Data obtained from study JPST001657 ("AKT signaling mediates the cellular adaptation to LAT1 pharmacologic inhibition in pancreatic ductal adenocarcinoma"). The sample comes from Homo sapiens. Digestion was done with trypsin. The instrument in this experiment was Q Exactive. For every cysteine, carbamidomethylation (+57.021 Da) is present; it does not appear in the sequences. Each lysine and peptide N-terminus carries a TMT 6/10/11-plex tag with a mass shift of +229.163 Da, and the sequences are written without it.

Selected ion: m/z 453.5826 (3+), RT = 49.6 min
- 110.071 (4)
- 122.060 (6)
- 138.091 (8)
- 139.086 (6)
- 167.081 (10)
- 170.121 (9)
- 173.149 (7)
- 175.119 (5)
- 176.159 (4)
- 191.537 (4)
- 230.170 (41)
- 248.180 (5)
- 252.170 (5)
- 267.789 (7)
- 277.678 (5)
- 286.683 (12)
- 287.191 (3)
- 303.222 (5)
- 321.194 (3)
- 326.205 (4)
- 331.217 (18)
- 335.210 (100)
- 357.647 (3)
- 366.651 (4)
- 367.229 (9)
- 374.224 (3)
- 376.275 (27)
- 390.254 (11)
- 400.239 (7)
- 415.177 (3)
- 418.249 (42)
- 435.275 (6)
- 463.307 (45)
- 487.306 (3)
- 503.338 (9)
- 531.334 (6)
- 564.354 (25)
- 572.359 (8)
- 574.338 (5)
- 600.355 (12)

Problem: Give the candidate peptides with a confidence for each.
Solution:
#1 TSLS[Phospho]PTSK [99%]

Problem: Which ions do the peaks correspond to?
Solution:
230.17	whole tag
303.22	a(1)
331.22	b(1)
376.28	y(1)
390.25	a(2)
400.24	b(2)-18
418.25	b(2)
463.31	y(2)
503.34	a(3)
531.33	b(3)
564.35	y(3)
600.36	b(4)-98

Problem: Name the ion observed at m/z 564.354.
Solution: The identity of the m/z 564.354 peak is y(3): the last 3 residues (TSK), charge 1+.

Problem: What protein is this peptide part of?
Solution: EH domain-binding protein 1 (EHBP1, Q8NDI1), residues 756 to 763.

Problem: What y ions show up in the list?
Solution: y1, y2 and y3.